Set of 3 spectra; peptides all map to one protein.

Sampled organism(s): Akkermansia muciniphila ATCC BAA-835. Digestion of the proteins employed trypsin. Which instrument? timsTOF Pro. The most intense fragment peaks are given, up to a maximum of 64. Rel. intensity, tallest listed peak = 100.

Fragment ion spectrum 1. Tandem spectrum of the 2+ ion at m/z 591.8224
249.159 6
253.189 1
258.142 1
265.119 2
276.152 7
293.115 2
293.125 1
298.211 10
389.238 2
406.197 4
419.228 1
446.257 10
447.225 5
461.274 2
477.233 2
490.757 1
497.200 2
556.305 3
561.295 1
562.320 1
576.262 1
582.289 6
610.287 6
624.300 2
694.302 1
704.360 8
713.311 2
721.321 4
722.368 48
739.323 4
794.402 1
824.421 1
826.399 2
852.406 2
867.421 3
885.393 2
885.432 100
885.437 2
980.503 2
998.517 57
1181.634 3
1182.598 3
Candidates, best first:
1. ALIYEFGLEK, 99%
Annotated peaks: {"258.142": "y2-H2O+", "276.152": "y2+", "298.211": "b3+", "389.238": "y3+", "406.197": "internal IYE", "446.257": "y4+", "447.225": "internal EFGL", "461.274": "b4+", "490.757": "y8-H2O++", "497.200": "internal YEFG", "556.305": "y9++", "704.360": "y6-H2O+", "722.368": "y6+", "794.402": "b7+", "867.421": "y7-H2O+", "885.437": "y7+", "980.503": "y8-H2O+", "998.517": "y8+"}

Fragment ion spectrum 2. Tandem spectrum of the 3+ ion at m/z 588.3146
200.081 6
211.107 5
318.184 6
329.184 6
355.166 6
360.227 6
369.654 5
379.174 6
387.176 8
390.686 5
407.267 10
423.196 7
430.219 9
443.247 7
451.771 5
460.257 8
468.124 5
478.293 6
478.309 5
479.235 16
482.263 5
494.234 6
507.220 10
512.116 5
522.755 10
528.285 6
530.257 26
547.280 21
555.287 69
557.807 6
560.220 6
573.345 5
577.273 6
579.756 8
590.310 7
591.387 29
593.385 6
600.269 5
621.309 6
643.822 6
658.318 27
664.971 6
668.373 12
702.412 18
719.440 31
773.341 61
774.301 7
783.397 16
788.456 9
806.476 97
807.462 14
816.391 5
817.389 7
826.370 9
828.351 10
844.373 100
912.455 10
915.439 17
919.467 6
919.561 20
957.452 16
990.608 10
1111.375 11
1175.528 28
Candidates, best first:
1. KAASGDQDALSQLAFIK, 99%
Annotated peaks: {"329.184": "internal LSQ", "360.227": "y6++", "387.176": "b8++", "407.267": "y3+", "451.771": "y8-NH3++", "460.257": "internal QLAF", "478.309": "y4+", "479.235": "b10++", "522.755": "b11++", "530.257": "b6+", "591.387": "y5+", "658.318": "b7+", "702.412": "y6-NH3+", "719.440": "y6+", "773.341": "b8+", "788.456": "y7-H2O+", "806.476": "y7+", "816.391": "a9+", "826.370": "b9-H2O+", "844.373": "b9+", "919.561": "y8+", "957.452": "b10+", "990.608": "y9+"}

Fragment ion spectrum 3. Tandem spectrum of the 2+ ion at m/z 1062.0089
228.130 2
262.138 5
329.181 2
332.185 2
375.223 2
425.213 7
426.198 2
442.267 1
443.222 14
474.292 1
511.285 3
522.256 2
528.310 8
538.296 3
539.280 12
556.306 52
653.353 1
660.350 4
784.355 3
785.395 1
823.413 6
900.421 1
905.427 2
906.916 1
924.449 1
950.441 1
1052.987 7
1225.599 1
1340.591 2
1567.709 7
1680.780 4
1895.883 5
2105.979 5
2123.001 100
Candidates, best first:
1. NLSQLPMDGGWTYGEVLDK, 99%
Annotated peaks: {"228.130": "b2+", "262.138": "y2+", "329.181": "internal LSQ", "375.223": "y3+", "425.213": "b4-H2O+", "426.198": "b4-NH3+", "443.222": "b4+", "474.292": "y4+", "528.310": "a5+", "538.296": "b5-H2O+", "539.280": "b5-NH3+", "556.306": "b5+", "653.353": "b6+", "660.350": "y6+", "784.355": "y14++", "823.413": "y7+", "924.449": "y8+", "1052.987": "prec-H2O++", "1567.709": "y14+", "1680.780": "y15+", "1895.883": "y17+", "2123.001": "prec+"}

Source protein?
Sel1 domain protein repeat-containing protein (Amuc_2163, B2UPU2).

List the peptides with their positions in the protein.
NLSQLPMDGGWTYGEVLDK (40-58), KAASGDQDALSQLAFIK (175-191), ALIYEFGLEK (553-562).

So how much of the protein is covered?
46/920 residues (5%).